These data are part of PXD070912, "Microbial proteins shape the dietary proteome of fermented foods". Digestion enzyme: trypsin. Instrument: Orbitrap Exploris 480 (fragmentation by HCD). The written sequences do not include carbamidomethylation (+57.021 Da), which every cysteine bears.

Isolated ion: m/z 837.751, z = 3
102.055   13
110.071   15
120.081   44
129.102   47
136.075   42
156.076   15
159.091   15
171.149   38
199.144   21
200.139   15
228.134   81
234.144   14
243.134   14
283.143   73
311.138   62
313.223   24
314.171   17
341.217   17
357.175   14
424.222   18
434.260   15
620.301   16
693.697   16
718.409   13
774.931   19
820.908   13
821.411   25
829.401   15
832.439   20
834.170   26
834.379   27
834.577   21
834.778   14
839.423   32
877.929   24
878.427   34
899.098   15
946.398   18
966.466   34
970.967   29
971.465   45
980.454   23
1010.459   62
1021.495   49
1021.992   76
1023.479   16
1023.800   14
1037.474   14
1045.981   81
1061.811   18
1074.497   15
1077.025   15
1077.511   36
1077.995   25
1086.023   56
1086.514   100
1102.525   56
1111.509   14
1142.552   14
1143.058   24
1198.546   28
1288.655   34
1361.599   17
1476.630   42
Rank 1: GGLIETWNSQHPELQCAGVTVSK
Confidence in the match: high, 99%
PTMs: only the fixed ones | Formula: C108H171N31O36S | Intensity explained: 38% | Backbone bonds with an ion: 11 of 22 | Measured neutral mass: 2510.231 Da
Peak identities:
| m/z | ion |
|---|---|
| 102.055 | E immonium |
| 110.071 | H immonium |
| 129.102 | y1-H2O |
| 159.091 | W immonium |
| 200.139 | a3 |
| 228.134 | b3 |
| 234.144 | y2 |
| 313.223 | a4 |
| 341.217 | b4 |
| 434.260 | y4 |
| 820.908 | y15++ |
| 821.411 | y8 |
| 877.929 | y16++ |
| 878.427 | y16++ iso1 |
| 970.967 | y17++ |
| 971.465 | y17++ iso1 |
| 1021.495 | y18++ |
| 1021.992 | y18++ iso1 |
| 1086.514 | b10 |
| 1142.552 | y20++ |
| 1143.058 | y20++ iso1 |
| 1288.655 | y12 |